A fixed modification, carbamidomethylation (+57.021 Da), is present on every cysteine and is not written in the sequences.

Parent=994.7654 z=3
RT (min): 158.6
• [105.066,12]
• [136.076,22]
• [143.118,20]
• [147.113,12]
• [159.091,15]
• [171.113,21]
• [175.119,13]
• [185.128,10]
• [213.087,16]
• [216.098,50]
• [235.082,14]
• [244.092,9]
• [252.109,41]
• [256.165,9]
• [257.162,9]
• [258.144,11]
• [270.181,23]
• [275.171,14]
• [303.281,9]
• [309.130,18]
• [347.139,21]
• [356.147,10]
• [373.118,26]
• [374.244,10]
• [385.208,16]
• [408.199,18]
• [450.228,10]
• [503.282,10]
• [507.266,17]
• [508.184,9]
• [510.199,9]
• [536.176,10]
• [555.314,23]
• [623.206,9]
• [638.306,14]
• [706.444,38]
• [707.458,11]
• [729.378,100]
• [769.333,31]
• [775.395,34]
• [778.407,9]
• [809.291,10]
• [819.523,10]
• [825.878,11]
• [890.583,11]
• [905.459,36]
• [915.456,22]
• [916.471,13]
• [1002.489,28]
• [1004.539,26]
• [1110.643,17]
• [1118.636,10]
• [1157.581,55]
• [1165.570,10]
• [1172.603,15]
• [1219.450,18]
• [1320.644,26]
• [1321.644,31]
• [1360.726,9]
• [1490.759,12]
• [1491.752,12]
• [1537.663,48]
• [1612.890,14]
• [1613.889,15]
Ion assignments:
immonium Y: 136.076
y(1): 147.113
immonium W: 159.091
b(2): 216.098
y(2)-H2O: 257.162
y(2)-NH3: 258.144
y(2): 275.171
b(3): 347.139
int. PEE: 356.147
int. PDC: 373.118
y(3): 374.244
y(4): 503.282
b(4): 510.199
y(6): 729.378
y(12)++: 769.333
int. PDCYSW: 809.291
y(13)++: 825.878
y(7): 915.456
y(8): 1002.489
b(10): 1219.450
y(12): 1537.663
Candidate: SQMYSTDYDQILPDCYSWPEEVQK
Estimated probability: 0.99
Other possibilities: -
Formula: C131H188N30O46S2 | Monoisotopic mass: 2981.2735 Da | Explained intensity: 39% | Bond coverage: 13 of 23 | Protein's organism: Homo sapiens | Stretches of unproven order: S1-Q2, S5-Q10, P13-Y16, P19-E20
Probably mixed in: AIAELGIYPAVDPLDSTSR, 2+, precursor 994.52. Ions: y(1) 175.119, b(2) 185.128, b(3) 256.165, b(4) 385.208, y(4) 450.228, b(6) 555.314, y(7) 775.395, y(11) 1157.581, y(12) 1320.644

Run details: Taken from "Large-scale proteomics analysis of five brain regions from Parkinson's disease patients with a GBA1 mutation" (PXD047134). The sample comes from Homo sapiens. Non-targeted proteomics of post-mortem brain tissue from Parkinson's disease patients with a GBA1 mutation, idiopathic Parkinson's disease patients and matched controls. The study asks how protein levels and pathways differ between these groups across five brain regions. Sample conditions: material: brain tissue; clinical group: idiopathic Parkinson's disease. Proteolysis was carried out with trypsin. Instrument and fragmentation method: Q Exactive HF, HCD.